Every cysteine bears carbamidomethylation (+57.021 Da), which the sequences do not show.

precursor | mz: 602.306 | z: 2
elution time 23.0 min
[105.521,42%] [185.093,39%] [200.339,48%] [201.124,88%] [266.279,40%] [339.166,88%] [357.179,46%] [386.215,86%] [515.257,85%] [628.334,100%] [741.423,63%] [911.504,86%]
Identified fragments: a2 (201.124), y3 (386.215), y4 (515.257), y5 (628.334), y6 (741.423)
Candidate: VESM[Oxidation]LIEPNR (confidence 90%)
PTMs: oxidation on M4 | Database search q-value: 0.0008 | Neutral mass: 1202.597 Da

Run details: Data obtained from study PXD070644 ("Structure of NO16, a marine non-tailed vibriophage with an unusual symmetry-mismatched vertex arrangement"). The study's record names Vibrio anguillarum and Elsinorevirus NO16. Sample details: strain: NO16; material: purified virions; extract: S-Trap trypsin digestion; genome: MH730557. The proteins had been digested by trypsin. Peptides were fragmented with HCD and the spectra were recorded on Orbitrap Exploris 240.